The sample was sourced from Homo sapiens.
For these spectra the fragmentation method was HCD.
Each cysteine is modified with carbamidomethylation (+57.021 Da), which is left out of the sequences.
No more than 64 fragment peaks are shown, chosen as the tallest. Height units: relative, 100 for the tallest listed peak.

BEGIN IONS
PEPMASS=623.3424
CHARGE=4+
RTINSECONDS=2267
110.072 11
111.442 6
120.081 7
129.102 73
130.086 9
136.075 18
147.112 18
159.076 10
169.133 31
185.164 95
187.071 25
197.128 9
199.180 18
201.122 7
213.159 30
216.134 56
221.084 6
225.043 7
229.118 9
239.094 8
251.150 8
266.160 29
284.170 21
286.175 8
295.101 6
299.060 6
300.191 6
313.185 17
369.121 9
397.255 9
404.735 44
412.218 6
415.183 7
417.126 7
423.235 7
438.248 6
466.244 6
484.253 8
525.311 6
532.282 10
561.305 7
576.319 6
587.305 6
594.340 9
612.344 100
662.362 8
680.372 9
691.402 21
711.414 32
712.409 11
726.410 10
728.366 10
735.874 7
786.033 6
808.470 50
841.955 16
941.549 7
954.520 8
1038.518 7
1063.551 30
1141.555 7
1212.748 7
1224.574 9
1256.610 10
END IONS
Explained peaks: 147.11 y1 +K, 284.17 y2 +H, 397.26 y3 +L, 525.31 y4 +Q, 612.34 y5 +S, 711.41 y6 +V, 808.47 y7 +P, 404.74 y7++, 1038.52 y9 +DD, 1224.57 y11 +DA, 484.25 y13+++ +LL, 691.40 b12++, 841.96 b15++ +ADD, 129.10 y1-H2O, 130.09 y1-NH3, 266.16 y2-H2O, 594.34 y5-H2O, 286.18 int. TAL, 412.22 int. PVSQ, 415.18 int. LDAD, 417.13 int. DADD, 662.36 int. PVSQLH, 110.07 immonium H
Peptide matches:
#1 IRKVDKQTALLDADDPVSQLHK | probable, 90%
Elemental formula: C108H184N32O35; Monoisotopic mass: 2489.3602 Da; Explained intensity: 47%; Protein: Recombining binding protein suppressor of hairless (RBPJ, Q06330); Organism: Homo sapiens